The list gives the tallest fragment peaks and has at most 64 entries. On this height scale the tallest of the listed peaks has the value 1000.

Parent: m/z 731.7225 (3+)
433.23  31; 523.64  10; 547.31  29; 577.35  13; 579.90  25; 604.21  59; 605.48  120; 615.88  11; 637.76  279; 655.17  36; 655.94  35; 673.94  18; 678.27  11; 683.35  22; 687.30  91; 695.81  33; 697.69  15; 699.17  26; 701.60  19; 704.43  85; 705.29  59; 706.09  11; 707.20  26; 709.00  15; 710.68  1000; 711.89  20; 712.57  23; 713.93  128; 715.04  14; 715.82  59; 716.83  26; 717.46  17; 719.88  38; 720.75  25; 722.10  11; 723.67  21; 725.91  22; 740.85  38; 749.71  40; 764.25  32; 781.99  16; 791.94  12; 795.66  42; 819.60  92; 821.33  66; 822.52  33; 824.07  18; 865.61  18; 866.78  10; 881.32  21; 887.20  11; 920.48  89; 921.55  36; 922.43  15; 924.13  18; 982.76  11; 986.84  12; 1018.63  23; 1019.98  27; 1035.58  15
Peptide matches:
1) (tmt)-TRPM(ox)GSIGIDVGC(cam)GNGK(tmt) | high, 99%
Formula: C85[13C]8H159N25[15N]2O29S2
Error: +0.4 ppm
Matched intensity: 24%
Measured neutral mass: 2192.146 Da
Annotation:
433.23 → y2+
547.31 → y3+
579.90 → b9++
604.21 → y4+
637.76 → b10++
687.30 → b11++
764.25 → y5+
821.33 → y6+
822.52 → y6+ isotope
920.48 → y7+
921.55 → y7+ isotope

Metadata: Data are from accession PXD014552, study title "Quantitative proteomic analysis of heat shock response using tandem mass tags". The material is from Saccharomyces cerevisiae. Sample details: run type: fraction series; method: TMT 2-plex, multinotch SPS-MS3, Orbitrap Fusion; fraction: super-fraction 4. Fragments were measured at unit resolution, so match them within 0.5 m/z.